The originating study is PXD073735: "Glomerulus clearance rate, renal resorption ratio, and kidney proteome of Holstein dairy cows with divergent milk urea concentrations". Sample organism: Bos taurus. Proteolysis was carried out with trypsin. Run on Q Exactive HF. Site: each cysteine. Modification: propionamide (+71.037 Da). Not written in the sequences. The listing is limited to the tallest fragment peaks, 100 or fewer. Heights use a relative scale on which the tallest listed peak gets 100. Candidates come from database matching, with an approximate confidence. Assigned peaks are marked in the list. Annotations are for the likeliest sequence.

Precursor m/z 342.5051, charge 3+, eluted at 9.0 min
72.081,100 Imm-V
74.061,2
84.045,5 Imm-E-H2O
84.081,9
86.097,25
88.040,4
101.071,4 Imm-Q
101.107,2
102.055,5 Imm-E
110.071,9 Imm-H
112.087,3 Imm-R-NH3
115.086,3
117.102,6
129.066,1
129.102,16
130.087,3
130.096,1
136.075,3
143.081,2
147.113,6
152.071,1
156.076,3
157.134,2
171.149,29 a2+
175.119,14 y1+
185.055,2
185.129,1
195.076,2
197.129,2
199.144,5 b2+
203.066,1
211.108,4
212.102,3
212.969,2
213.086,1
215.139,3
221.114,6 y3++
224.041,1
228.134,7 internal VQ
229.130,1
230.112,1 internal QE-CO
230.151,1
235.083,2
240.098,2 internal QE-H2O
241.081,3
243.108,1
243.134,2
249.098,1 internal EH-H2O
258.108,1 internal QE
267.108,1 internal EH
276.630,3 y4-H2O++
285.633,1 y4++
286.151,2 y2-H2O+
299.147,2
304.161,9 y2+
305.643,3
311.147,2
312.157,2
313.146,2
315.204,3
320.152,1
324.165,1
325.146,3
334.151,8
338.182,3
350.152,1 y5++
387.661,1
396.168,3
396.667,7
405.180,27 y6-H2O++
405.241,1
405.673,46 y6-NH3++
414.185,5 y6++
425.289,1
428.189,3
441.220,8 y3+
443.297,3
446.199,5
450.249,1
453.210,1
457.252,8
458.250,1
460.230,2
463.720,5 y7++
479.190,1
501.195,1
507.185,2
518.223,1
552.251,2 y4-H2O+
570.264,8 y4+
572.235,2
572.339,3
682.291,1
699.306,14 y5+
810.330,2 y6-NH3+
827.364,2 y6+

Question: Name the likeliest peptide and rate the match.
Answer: VVQEEHER [99%]

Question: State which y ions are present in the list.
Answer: y1, y2, y3, y4, y5, y6 and y7.

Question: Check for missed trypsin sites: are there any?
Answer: Zero missed sites.

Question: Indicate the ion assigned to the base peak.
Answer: The ion Imm-V accounts for m/z 72.081: the immonium ion of valine.